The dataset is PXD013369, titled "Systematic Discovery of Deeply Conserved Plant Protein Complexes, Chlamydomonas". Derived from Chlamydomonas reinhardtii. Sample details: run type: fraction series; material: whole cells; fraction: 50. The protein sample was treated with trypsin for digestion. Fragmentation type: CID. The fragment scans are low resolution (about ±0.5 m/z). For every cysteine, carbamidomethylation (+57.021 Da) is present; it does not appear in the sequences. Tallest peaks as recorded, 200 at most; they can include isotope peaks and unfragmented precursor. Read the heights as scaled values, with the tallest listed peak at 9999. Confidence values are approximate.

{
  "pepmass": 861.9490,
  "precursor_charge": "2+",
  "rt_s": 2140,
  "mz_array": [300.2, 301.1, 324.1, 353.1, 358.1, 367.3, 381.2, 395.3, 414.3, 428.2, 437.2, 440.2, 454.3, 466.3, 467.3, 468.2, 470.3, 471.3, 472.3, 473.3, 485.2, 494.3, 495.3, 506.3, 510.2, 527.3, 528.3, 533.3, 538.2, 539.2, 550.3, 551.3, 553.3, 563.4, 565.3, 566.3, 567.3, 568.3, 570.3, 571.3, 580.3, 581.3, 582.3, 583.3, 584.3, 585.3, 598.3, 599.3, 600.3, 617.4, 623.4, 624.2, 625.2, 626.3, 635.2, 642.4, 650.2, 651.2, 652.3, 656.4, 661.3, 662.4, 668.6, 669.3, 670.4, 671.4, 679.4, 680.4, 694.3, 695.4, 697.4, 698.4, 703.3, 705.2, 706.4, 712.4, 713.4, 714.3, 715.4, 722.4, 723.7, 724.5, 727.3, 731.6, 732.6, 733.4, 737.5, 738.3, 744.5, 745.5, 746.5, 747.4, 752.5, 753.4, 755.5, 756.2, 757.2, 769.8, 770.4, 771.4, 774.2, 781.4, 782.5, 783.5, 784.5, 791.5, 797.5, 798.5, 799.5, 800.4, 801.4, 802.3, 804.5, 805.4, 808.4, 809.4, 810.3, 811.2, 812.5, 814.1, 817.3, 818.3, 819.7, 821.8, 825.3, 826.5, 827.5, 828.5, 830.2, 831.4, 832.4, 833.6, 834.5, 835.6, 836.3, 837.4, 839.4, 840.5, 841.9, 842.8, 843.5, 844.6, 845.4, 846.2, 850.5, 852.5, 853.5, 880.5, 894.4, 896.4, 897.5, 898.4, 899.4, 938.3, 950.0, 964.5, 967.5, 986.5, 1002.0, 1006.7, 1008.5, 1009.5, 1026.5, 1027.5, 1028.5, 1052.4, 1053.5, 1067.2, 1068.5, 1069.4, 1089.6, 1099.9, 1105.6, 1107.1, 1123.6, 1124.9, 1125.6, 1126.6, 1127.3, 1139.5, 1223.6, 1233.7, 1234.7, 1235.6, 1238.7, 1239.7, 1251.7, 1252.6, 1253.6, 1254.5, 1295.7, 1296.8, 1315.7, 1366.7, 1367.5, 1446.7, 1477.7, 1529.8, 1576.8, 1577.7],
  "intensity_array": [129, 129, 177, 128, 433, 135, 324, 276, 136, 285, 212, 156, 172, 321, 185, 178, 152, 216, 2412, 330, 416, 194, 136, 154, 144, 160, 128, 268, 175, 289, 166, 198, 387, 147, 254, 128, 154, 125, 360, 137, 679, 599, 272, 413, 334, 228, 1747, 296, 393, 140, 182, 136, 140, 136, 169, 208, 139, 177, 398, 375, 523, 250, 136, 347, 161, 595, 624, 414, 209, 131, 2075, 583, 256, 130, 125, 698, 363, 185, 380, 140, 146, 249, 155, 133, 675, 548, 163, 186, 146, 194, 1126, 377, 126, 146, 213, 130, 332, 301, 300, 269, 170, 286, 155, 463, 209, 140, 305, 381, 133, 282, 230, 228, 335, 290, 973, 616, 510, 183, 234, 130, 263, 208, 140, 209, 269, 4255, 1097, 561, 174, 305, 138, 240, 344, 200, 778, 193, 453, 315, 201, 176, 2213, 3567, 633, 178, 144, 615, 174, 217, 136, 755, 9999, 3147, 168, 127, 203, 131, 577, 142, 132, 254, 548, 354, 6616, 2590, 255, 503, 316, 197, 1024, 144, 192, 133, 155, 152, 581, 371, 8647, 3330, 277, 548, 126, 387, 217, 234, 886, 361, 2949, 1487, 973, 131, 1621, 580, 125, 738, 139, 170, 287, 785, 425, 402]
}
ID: LADQGIVEPEAQPEVK, firm, 99%
Elemental formula: C75H123N19O27 | Calculated mass: 1721.8836 Da | Explained intensity: 56% | Bonds covered: 11 of 15 | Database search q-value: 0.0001 | Protein: RNA helicase (CHLRE_16g676400v5, A0A2K3CVC9) | Position in protein: 225-240 | Neutral mass: 1721.883 Da
Fragment assignments: 897.5 y8 | 1125.6 y10 | 1026.5 y9 | 826.5 b8 | 1126.6 y10+i | 898.4 y8+i | 1251.7 b12 | 1027.5 y9+i | 472.3 y4 | 697.4 b7 | 598.3 b6 | 1295.7 y12 | 1252.6 b12+i | 827.5 b8+i | 808.4 b8-18 | 1238.7 y11 | 580.3 b6-18 | 679.4 b7-18 | 671.4 y6 | 698.4 b7+i | 1123.6 b11 | 1296.8 y12+i | 1008.5 y9-18 | 1576.8 b15 | 485.2 b5 | 1577.7 b15+i | 600.3 y5 | 1233.7 b12-18 | 798.5 a8 | 1239.7 y11+i | 570.3 a6 | 669.3 a7 | 473.3 y4+i | 599.3 b6+i | 1477.7 b14 | 428.2 b4 | 800.4 y7 | 880.5 y8-17